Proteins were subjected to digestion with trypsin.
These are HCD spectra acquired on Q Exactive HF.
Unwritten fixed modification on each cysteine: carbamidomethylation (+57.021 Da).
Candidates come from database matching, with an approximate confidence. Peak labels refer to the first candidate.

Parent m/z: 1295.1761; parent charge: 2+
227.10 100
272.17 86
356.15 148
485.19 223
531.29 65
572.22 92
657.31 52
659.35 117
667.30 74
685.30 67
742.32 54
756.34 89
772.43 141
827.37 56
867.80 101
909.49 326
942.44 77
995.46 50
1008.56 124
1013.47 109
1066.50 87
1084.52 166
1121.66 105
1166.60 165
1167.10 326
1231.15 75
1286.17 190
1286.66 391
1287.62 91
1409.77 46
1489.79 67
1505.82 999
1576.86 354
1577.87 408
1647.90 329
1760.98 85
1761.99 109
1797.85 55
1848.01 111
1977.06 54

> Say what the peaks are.
227.10 internal PE; 356.15 internal PEE; 485.19 internal PEEE; 531.29 y4; 572.22 internal PEEES; 659.35 y5; 685.30 internal PEEESL; 742.32 b6; 772.43 y6; 909.49 y7; 942.44 b8; 995.46 b9-H2O; 1008.56 y8; 1013.47 b9; 1066.50 b10-H2O; 1084.52 b10; 1166.60 y20^2+; 1167.10 y20^2+ isotope; 1286.17 prec-H2O^2+; 1286.66 prec-NH3^2+; 1505.82 y12; 1576.86 y13; 1577.87 y13 isotope; 1647.90 y14; 1760.98 y15; 1761.99 y15 isotope; 1848.01 y16; 1977.06 y17

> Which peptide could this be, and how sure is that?
  EKPEEESLAAPTWLVHLQQVER, probability 99%

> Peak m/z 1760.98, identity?
Identity of m/z 1760.98: y15 - the last 15 residues (LAAPTWLVHLQQVER), charge 1+.